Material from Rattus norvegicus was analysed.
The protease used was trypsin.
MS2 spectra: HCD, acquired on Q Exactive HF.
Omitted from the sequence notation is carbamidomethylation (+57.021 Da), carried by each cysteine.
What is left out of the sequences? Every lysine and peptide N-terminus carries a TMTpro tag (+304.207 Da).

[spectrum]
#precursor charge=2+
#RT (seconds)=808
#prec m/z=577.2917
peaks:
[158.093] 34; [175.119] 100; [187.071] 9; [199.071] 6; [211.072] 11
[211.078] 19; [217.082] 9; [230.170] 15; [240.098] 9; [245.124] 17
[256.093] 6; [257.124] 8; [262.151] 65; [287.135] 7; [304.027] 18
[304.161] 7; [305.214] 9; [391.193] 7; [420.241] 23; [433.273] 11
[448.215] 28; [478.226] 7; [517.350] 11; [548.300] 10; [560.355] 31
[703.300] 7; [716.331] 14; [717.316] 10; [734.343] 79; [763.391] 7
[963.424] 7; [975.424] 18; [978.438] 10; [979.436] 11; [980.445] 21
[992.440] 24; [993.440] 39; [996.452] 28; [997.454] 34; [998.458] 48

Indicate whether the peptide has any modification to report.
No, none.

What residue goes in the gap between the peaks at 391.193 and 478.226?
That is a gap of 87.033, so it matches serine (S) (residue mass 87.032).

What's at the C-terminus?
R (arginine).

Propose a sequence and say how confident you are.
DQQSSER
ID confidence: near certain, 99%

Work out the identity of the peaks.
| m/z | ion |
|---|---|
| 175.119 | y1+ +R |
| 304.161 | y2+ +E |
| 391.193 | y3+ +S |
| 478.226 | y4+ +S |
| 734.343 | y6+ +QQ |
| 420.241 | b1+ +D |
| 548.300 | b2+ +Q |
| 763.391 | b4+ +QS |
| 158.093 | y1-NH3+ |
| 287.135 | y2-NH3+ |
| 716.331 | y6-H2O+ |
| 717.316 | y6-NH3+ |
| 305.214 | whole tag |

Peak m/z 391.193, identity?
m/z 391.193 represents y3+, namely the last 3 residues (SER), charge 1+.

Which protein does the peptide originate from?
Serine/arginine repetitive matrix 2 (Srrm2, A0A8I6A2Y2), residues 2666 to 2672 (shared; other genes: 1).

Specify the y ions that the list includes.
y1, y2, y3, y4 and y6.